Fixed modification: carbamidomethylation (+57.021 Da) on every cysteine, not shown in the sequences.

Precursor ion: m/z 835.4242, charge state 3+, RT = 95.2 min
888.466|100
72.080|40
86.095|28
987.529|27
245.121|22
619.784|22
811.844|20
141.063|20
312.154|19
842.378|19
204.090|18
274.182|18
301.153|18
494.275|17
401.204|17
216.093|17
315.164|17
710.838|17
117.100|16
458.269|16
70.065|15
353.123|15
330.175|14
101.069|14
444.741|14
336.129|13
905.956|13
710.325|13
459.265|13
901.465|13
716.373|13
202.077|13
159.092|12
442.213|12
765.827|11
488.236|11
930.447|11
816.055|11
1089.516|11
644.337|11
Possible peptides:
  LTDASSAASWVQSNVVPFWPSVR	90%
Theoretical neutral mass: 2503.2496 Da; Share of listed intensity explained: 52%; Cleavages seen: 8 of 22; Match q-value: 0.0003; Stretches of unproven order: L1-A4, S6-V11, S13-V15, P17-W19, P20-S21, V22-R23
Fragment assignments: 274.182 [y2] | 458.269 [y4] | 888.466 [y7] | 444.741 [y7²⁺] | 987.529 [y8] | 494.275 [y8²⁺] | 644.337 [y11²⁺] | 401.204 [b4] | 488.236 [b5] | 1089.516 [b11] | 312.154 [b3-H2O] | 315.164 [VQS internal] | 70.065 [P immonium] | 72.080 [V immonium] | 86.095 [L/I immonium] | 101.069 [Q immonium] | 159.092 [W immonium]

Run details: The sample was sourced from Morus alba. Conditions of this sample: material: suspension culture cells; extract: total protein, phenol extraction, tryptic digest. The protease here was trypsin. The spectra come from 6550 iFunnel Q-TOF LC/MS, and fragmentation was by CID.